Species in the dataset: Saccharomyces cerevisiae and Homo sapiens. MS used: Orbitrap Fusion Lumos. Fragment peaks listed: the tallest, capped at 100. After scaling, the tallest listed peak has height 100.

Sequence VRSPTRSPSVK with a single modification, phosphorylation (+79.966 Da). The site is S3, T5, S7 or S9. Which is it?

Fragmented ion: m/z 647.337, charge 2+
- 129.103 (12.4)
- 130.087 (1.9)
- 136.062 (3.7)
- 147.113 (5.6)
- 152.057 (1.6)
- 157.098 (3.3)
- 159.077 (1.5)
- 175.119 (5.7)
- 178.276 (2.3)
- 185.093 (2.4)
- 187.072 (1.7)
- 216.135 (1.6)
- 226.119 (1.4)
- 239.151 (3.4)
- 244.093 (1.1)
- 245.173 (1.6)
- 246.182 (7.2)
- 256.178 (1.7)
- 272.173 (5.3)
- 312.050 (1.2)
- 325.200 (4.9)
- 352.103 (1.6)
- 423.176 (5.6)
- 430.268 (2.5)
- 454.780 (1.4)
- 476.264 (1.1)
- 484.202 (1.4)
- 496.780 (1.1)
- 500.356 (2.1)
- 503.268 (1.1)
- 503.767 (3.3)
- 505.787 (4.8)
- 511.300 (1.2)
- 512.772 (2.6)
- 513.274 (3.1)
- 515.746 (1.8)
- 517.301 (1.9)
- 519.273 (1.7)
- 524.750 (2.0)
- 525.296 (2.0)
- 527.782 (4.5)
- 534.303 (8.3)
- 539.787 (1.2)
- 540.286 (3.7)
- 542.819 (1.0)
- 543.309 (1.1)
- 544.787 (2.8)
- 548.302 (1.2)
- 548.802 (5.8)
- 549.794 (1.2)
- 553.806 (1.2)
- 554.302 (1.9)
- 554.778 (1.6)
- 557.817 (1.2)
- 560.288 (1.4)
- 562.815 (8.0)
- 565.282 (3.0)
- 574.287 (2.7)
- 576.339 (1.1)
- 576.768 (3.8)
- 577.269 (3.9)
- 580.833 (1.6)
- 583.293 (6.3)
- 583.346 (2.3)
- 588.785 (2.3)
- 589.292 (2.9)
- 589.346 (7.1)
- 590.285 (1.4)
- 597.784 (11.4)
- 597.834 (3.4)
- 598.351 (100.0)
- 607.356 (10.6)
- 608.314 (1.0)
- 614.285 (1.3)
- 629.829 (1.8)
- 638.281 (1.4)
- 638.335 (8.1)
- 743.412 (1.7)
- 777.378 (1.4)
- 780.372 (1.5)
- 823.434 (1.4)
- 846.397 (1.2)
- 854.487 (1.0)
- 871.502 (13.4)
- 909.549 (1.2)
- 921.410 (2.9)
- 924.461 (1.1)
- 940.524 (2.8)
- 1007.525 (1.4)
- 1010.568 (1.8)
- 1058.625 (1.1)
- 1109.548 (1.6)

It is S3, and not T5, that fits b3 at 423.176 and y8 at 871.502. A modification at S3 accounts for b3 at 423.176, y5 at 517.301 and y8 at 871.502, whereas one at S7 does not. With the modification on S3 there is a fit to b3 at 423.176, y4 at 430.268 and y8 at 871.502; with it on S9 there is not. Localized to S3: VRS[Phospho]PTRSPSVK.

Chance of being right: 99%
Fragment matches:
* 129.103 = y1-H2O
* 130.087 = y1-NH3
* 147.113 = y1
* 157.098 = internal-SP-CO
* 185.093 = internal-SP
* 239.151 = b2-NH3
* 246.182 = y2
* 256.178 = b2
* 325.200 = b3-H3PO4
* 423.176 = b3
* 430.268 = y4
* 515.746 = b9-H2O²⁺
* 517.301 = y5
* 524.750 = b9²⁺
* 525.296 = b10-H3PO4²⁺
* 565.282 = b10-H2O²⁺
* 574.287 = b10²⁺
* 589.292 = y10-NH3²⁺
* 598.351 = precursor-H3PO4²⁺
* 638.335 = precursor-H2O²⁺
* 777.378 = b6
* 846.397 = b7-H2O
* 871.502 = y8
* 940.524 = y9-H3PO4